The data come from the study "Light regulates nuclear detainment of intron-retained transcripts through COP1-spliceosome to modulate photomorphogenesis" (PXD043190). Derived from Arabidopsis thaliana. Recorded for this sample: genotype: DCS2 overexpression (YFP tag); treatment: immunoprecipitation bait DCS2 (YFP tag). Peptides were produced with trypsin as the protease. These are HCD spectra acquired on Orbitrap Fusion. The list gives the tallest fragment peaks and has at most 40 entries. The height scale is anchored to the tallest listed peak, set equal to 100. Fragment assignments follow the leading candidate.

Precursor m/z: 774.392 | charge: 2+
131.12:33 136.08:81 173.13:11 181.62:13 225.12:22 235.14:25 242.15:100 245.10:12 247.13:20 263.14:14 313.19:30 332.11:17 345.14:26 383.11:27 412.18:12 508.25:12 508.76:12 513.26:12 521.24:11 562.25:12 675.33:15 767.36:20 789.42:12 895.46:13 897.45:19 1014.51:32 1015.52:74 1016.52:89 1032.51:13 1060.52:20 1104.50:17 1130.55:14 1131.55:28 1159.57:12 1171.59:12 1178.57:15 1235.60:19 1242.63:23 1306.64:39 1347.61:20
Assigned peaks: immonium Y (136.08); b(2)-NH3 (225.12); b(2) (242.15); y(2) (247.13); b(3) (313.19); b(10)++ (513.26); internal PM[+15.9949]IY (521.24); y(6) (767.36); y(7) (895.46); y(10) (1178.57); y(11) (1235.60); y(12) (1306.64)
ID: IQAGPADKPM[+15.9949]IYVE
Estimated probability: 0.99
Modified residues: oxidation on M10; Molecular formula: C69H110N16O22S; Monoisotopic mass: 1546.7701 Da; Explained intensity: 38%; Bond coverage: 7 of 13; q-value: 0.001; Observed mass: 1546.769 Da; Cleavage: one end was not made by the enzyme; Order not shown by the fragments: I1-Q2, P5-D7, P9-M10, I11-Y12, V13-E14